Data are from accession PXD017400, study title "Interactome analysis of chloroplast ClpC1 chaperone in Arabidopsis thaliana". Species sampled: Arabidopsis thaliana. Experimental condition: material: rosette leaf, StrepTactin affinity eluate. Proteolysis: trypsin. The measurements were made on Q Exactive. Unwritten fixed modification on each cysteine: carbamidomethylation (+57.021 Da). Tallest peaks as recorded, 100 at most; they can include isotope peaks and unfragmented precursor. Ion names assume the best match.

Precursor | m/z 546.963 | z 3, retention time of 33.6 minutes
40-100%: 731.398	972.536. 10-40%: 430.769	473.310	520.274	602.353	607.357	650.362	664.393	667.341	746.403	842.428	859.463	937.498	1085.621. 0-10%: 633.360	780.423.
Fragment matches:
y5 473.310
y6 602.353
y7 731.398
y8 859.463
y9 972.536
y10 1085.621
y11²⁺ 607.357
y13²⁺ 746.403
b5 667.341
b6 780.423
y8-NH3 842.428
internal YDKI 520.274
Proposed peptides:
* FYDKILQEEIGGVK: firm
PTMs: none | Monoisotopic mass: 1637.8665 Da | Explained intensity: 80% | Cleavages seen: 8 of 13 | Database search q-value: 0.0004 | Source protein: Eukaryotic translation initiation factor 3 subunit I (TIF3I1, Q38884) | Position in protein: 274-287 | Species: Arabidopsis thaliana | Neutral mass: 1637.867 Da | Residues the ladder does not order: Y2-D3, I10-K14